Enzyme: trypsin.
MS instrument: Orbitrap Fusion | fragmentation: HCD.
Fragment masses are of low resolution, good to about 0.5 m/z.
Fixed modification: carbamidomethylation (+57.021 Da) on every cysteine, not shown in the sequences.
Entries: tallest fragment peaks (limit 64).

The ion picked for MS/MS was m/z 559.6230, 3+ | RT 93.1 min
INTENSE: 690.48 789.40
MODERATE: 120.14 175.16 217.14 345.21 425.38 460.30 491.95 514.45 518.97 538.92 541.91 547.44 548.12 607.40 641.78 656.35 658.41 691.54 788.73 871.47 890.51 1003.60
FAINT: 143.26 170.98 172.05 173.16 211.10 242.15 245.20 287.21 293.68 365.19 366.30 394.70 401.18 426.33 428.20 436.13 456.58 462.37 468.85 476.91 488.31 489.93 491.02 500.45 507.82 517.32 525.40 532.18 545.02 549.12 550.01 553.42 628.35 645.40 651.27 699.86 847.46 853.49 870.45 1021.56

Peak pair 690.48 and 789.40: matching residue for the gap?
The gap comes to 98.92. The residue that fits is valine (V), residue mass 99.07.

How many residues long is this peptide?
Its length is 15 residues.

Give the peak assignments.
175.16 y(1) +R, 345.21 y(3) +AV, 173.16 y(3)++, 460.30 y(4) +D, 690.48 y(6) +MV, 789.40 y(7) +V, 890.51 y(8) +T, 1021.56 y(9) +M, 245.20 b(2) +MI, 656.35 b(6), 607.40 y(11)-H2O++, 428.20 b(4)-H2O, 870.45 b(8)-H2O, 871.47 b(8)-NH3, 217.14 a(2), 628.35 a(6), 691.54 y(6) 13C

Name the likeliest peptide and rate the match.
MINSPLMTVMVDAVR - confident, 99%